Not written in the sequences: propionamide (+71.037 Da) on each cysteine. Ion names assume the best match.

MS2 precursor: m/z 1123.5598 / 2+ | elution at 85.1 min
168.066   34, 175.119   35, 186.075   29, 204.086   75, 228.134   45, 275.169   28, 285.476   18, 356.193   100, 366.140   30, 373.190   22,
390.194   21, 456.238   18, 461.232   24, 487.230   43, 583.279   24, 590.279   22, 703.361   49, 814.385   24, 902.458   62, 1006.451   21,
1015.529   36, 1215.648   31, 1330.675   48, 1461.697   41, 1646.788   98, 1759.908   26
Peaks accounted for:
356.193 → b3
1646.788 → y15
902.458 → y8
703.361 → y6
1330.675 → y12
228.134 → b2
487.230 → b4
1461.697 → y13
1015.529 → y9
1215.648 → y11
275.169 → y2
1759.908 → y16
814.385 → y7-17
461.232 → y4
583.279 → b5-17
590.279 → y5
373.190 → QMI internal
390.194 → y3
Ranking:
- VQQMIGQMDSLLAQLEADQK (confidence 0.99)
Molecular formula: C94H160N26O33S2
Monoisotopic mass: 2245.1083 Da
Precursor error: -1.4 ppm
Backbone bonds with an ion: 14 of 19
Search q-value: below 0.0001
Protein: Mitochondrial proton/calcium exchanger protein (LETM1, Q0VCA3)
Position in protein: 604-623
Protein's organism: Bos taurus
Observed mass: 2245.105 Da
Order not fixed by the main ion series: V1-Q2, G6-Q7, S10-L11, A13-Q14, Q19-K20

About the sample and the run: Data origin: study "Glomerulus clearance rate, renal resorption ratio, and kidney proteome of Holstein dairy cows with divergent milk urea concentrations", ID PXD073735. Sample from Bos taurus. Proteins were cut into peptides with trypsin. Instrument for these spectra: Q Exactive HF.